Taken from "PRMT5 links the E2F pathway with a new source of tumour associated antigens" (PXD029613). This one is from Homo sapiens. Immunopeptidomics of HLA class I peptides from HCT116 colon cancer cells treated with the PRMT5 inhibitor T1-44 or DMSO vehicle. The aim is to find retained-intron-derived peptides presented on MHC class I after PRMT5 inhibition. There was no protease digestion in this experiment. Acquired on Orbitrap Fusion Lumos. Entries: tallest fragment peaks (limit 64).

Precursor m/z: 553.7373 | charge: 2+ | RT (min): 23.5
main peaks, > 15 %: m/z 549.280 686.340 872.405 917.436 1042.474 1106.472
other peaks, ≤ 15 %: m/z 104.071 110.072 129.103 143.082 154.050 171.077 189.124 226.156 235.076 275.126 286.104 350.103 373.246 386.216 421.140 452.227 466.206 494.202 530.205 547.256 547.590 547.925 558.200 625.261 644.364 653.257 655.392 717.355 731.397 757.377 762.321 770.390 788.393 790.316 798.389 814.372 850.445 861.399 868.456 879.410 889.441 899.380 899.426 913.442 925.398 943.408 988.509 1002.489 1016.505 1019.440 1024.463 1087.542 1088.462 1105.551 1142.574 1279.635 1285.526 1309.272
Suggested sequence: SM(+15.99)DAHPNRY (confidence 99%)
Mods: oxidation on M2 | Theoretical neutral mass: 1105.4611 Da | Error: -0.9 ppm | Protein: Protein argonaute-2 (AGO2, Q9UKV8) | Protein positions: 617-625 | Protein's organism: Homo sapiens | Order taken from the database: N7-R8
Peak identities:
ion	m/z
immonium H	110.07
b2-CH4SO	171.08
b2	235.08
b3-CH4SO	286.10
b3	350.10
b4	421.14
y3	452.23
b5-CH4SO	494.20
a5	530.21
y4	549.28
b5	558.20
y5	686.34
y6	757.38
b8-CH4SO	861.40
y7	872.41
b8	925.40
y8	1019.44
precursor	1106.47